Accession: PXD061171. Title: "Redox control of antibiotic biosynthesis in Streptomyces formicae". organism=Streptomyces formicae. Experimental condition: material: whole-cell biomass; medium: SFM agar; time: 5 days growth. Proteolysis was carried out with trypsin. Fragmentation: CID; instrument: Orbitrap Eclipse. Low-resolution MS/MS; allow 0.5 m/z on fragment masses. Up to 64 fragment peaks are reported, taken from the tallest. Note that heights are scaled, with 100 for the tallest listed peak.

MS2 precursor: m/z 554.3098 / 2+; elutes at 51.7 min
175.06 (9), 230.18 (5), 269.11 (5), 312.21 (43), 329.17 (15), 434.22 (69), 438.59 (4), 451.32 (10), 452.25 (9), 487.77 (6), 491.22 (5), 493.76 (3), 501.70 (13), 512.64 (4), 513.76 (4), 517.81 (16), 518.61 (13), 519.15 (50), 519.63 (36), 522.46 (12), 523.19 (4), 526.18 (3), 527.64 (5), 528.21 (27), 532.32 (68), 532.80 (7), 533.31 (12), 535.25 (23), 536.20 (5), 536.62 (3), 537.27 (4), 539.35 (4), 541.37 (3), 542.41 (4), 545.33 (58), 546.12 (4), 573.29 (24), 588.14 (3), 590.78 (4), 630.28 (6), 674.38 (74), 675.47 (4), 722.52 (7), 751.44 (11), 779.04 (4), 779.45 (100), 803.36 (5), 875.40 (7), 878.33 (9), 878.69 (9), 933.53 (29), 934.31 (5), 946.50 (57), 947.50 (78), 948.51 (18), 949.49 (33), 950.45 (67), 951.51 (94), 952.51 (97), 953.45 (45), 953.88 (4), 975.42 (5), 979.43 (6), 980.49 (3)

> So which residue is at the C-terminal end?
R (arginine).

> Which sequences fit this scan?
[TMTpro]-ETPFPGR (85%)

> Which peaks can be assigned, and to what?
175.06 y1
329.17 y3
434.22 b1
535.25 b2
536.20 b2 isotope
545.33 precursor-H2O^2+
573.29 y5
674.38 y6
675.47 y6 isotope
751.44 a4
779.45 b4
933.53 b6